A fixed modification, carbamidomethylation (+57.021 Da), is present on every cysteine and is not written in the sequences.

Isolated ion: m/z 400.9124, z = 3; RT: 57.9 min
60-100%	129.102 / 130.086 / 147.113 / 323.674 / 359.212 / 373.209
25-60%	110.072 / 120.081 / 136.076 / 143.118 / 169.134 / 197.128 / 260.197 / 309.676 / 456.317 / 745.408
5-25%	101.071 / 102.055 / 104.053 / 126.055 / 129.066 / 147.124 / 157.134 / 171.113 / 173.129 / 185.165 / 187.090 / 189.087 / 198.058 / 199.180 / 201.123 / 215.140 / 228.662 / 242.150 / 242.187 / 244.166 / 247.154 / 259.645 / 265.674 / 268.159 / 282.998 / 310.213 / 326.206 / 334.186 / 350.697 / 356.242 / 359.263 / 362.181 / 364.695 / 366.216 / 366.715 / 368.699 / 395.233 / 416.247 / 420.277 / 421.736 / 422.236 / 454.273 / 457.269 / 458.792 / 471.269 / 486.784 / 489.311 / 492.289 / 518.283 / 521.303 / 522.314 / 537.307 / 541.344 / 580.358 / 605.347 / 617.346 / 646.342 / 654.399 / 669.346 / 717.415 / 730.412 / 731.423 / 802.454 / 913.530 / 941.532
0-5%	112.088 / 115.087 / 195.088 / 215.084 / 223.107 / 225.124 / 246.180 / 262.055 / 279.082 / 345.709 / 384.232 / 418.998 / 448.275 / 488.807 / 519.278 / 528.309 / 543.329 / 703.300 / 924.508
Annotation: 101.07 [imm. Q], 110.07 [imm. H], 112.09 [imm. R-NH3], 129.10 [y1-H2O+], 130.09 [y1-NH3+], 147.11 [y1+], 197.13 [a2+], 225.12 [b2+], 228.66 [y4++], 242.19 [y2-H2O+], 259.65 [b4++], 260.20 [y2+], 310.21 [int(PVL)], 323.67 [b5++], 326.21 [y8+++], 334.19 [a3+], 359.26 [y3+], 362.18 [b3+], 364.70 [b6-NH3++], 373.21 [b6++], 384.23 [int(RQV)], 395.23 [prec-NH3+++], 420.28 [y7++], 421.74 [b7++], 456.32 [y4+], 471.27 [b8++], 488.81 [y8++], 518.28 [b4+], 646.34 [b5+], 717.42 [a6+], 745.41 [b6+], 913.53 [a8+], 924.51 [b8-NH3+], 941.53 [b8+]
Peptide call: (pyro)-QIHRQVPVLK
Conf.: 99%
Calculated mass: 1199.7139 Da
Precursor mass error: +1.2 ppm
Matched intensity: 55%
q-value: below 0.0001
Source protein: 2-oxoglutarate dehydrogenase-like, mitochondrial (OGDHL, Q9ULD0)
Neutral mass: 1199.715 Da

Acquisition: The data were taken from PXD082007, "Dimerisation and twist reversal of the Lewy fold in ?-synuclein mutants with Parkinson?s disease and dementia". The sample derives from Homo sapiens. Digestion protease: trypsin. Dissociation method: HCD.